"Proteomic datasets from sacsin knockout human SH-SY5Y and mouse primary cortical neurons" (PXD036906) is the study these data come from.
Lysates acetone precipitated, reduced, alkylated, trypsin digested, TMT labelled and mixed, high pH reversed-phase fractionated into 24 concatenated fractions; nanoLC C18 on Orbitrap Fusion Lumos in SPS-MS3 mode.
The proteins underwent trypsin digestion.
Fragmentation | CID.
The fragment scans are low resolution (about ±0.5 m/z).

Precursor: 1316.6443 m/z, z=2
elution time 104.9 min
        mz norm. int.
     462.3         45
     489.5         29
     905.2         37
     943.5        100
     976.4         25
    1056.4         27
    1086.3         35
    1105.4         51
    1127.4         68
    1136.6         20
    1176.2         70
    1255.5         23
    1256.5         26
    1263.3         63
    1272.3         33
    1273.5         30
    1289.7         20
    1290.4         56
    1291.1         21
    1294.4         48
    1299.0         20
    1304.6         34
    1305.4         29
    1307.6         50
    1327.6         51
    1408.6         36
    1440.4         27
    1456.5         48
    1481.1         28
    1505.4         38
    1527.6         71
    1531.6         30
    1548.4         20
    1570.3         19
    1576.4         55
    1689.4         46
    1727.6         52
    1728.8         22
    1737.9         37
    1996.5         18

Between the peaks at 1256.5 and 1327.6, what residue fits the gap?
The residue mass of alanine (A) is 71.0, which matches the gap of 71.1.

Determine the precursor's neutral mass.
2631.274 Da, from (m/z − 1.00728) × 2.

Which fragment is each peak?
462.3	b2
489.5	y2
905.2	b6
943.5	y5
976.4	b7
1056.4	y6
1086.3	y17++
1105.4	b8
1127.4	y7
1136.6	y18++
1176.2	b9
1256.5	y8
1307.6	prec-H2O++
1327.6	y9
1456.5	y10
1505.4	b12
1527.6	y11
1548.4	a13
1576.4	b13
1689.4	b14
1727.6	y13
1996.5	b16

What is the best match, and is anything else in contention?
[+229.1629]-MTPGC[+57.0215]EAEAEAEALC[+57.0215]FFIK[+229.1629]
Confidence: 99%
Alternatives: none close

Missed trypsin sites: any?
None present.

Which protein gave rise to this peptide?
Fatty acid synthase (Fasn, P19096), residues 2348 to 2366.

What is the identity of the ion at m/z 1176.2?
That peak, m/z 1176.2, is b9: the first 9 residues (MTPGCEAEA), charge 1+.